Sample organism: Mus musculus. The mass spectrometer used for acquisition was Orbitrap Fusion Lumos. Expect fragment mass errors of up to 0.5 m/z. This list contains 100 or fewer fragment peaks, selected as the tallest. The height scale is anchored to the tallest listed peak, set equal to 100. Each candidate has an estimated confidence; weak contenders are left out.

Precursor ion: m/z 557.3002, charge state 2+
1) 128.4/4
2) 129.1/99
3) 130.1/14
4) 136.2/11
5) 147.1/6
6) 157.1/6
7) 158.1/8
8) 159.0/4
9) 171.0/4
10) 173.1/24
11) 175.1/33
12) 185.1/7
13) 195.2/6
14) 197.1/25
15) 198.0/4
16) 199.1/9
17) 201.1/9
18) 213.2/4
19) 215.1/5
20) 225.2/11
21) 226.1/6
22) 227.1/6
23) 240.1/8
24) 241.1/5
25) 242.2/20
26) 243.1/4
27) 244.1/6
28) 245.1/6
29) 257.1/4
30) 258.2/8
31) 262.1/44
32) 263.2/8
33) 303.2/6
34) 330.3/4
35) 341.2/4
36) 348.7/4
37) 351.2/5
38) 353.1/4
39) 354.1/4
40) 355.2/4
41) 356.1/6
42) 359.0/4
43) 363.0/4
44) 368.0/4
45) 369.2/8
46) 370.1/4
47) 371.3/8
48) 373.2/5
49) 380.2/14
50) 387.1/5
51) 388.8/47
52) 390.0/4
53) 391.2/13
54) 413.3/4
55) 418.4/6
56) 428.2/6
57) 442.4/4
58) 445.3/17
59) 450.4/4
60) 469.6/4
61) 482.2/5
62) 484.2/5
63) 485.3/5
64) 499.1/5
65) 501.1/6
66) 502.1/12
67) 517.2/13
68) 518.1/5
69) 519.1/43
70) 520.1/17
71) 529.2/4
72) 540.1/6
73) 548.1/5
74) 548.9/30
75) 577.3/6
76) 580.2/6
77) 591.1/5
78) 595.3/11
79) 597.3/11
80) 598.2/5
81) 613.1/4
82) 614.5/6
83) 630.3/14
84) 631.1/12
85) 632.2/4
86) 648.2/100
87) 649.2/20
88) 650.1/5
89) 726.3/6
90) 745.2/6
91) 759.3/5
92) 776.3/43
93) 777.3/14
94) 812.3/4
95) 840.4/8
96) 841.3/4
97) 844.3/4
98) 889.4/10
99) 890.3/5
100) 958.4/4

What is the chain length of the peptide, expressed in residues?
Residues: 9.

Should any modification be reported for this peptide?
Reportable modification: yes; dehydration on the N-terminus.

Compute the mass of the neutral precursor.
1112.586 Da, which is the difference m/z − 1.00728 multiplied by 2.

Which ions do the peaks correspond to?
175.1 (y1 +R), 262.1 (y2 +S), 391.2 (y3 +E), 519.1 (y4 +Q), 648.2 (y5 +E), 776.3 (y6 +K), 388.8 (y6(2+)), 889.4 (y7 +L), 445.3 (y7(2+)), 225.2 (b2 +[Dehydrated]-EI), 595.3 (b5 +LKE), 157.1 (y1-H2O), 244.1 (y2-H2O), 245.1 (y2-NH3), 630.3 (y5-H2O), 759.3 (y6-NH3), 577.3 (b5-H2O), 197.1 (a2), 502.1 (y4-NH3 or y8(2+)), 520.1 (y4+i), 649.2 (y5+i), 777.3 (y6+i), 890.3 (y7+i)

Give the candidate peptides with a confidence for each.
[Dehydrated]-EILKEQESR (confidence 0.99)

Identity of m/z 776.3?
m/z 776.3 is due to y6, that is, the last 6 residues (KEQESR), charge 1+.